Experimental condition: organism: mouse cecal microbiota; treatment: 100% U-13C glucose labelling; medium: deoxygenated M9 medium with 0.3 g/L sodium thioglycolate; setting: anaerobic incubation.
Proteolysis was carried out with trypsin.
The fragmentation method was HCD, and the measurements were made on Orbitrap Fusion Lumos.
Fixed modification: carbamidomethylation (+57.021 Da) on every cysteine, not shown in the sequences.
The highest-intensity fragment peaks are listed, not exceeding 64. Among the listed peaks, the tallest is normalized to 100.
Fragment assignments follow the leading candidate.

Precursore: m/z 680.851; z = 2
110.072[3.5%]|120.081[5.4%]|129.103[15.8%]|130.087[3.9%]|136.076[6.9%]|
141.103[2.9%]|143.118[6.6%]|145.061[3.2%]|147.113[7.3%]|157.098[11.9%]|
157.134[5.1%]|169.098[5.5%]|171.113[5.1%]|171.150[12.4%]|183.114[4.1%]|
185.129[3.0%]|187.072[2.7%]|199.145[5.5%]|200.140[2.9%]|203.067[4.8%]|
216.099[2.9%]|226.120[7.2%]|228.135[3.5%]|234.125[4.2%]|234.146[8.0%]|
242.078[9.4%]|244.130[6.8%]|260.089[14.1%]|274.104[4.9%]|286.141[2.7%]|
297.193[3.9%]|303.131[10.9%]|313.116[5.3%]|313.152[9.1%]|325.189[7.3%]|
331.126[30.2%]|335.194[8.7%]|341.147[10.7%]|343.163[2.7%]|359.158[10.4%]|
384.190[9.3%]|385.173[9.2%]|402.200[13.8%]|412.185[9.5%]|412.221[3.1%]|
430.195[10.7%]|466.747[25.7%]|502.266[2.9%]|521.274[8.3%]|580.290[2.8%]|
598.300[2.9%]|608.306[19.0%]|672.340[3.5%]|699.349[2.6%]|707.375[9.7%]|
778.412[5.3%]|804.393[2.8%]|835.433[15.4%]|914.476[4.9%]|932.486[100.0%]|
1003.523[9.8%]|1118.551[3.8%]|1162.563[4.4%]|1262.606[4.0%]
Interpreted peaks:
ion	m/z
y1-18	129.103
a2	171.150
y2	234.146
y1	147.113
b2	199.145
y12	1162.563
y1-17	130.087
precursor-17^2	672.340
Shortlist:
- VVADDASVAAEVSK, 60%
Likely co-fragmented peptide: VGSDAPGAVSWTSK (2+, m/z 681.34): b2 157.098, b3 244.130, y3 335.194, b4 359.158, b5 430.195, y4 521.274, y5 608.306, y6 707.375, y7 778.412, y8 835.433, y9 932.486, y10 1003.523, y11 1118.551, y13 1262.606